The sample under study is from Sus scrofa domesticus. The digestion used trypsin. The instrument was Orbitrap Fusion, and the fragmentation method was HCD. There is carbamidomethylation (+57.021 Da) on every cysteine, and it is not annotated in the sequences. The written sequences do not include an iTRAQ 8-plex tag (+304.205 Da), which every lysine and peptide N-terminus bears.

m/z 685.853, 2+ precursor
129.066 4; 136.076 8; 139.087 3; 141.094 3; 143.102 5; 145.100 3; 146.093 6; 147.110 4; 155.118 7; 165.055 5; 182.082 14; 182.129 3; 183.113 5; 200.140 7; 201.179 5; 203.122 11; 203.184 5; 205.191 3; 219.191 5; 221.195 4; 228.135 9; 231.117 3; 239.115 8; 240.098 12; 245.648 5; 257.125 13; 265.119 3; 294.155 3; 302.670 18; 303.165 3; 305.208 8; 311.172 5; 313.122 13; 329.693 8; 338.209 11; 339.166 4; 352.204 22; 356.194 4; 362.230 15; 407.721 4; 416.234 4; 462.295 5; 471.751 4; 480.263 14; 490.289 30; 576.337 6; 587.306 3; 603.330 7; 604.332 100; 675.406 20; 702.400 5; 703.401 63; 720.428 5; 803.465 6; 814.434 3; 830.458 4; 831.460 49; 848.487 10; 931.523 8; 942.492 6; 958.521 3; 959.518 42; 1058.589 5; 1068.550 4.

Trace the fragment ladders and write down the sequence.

Given a precursor m/z of 685.853 and a charge of 2+, the neutral mass equals 1369.691 Da.

b series | from N-terminus | start H+ (1.007):
b1 362.230: +361.223 = G with the terminal +304.21
b2 490.289: +128.059 = Q
b3 604.332: +114.043 = N
b4 703.401: +99.069 = V
b5 831.460: +128.059 = Q
b6 959.518: +128.058 = Q
b7 1058.589: +99.071 = V
Step from the final b ion to the whole peptide (MH+ - H2O): 294.10 = a gap that could be F + M(+15.99), or M + Y

Reading, N- to C-terminus: GQNVQQV<gap 294.10> (unresolved stretches are given as masses).

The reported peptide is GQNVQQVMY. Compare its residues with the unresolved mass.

MY weighs 294.104, for the gap of 294.10.
Whole peptide: calculated 1369.697 Da, measured 1369.691.

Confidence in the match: firm, 99%
Peak labels: {"136.076": "imm(Y)", "182.082": "y1", "200.140": "int(VQ-CO)", "203.122": "int(VM-CO)", "228.135": "int(VQ)", "231.117": "int(VM)", "257.125": "int(QQ)", "313.122": "y2", "356.194": "int(VQQ)", "362.230": "b1", "462.295": "a2", "490.289": "b2", "576.337": "a3", "587.306": "b3-NH3", "604.332": "b3", "675.406": "a4", "703.401": "b4", "803.465": "a5", "814.434": "b5-NH3", "831.460": "b5", "931.523": "a6", "942.492": "b6-NH3", "959.518": "b6", "1058.589": "b7"}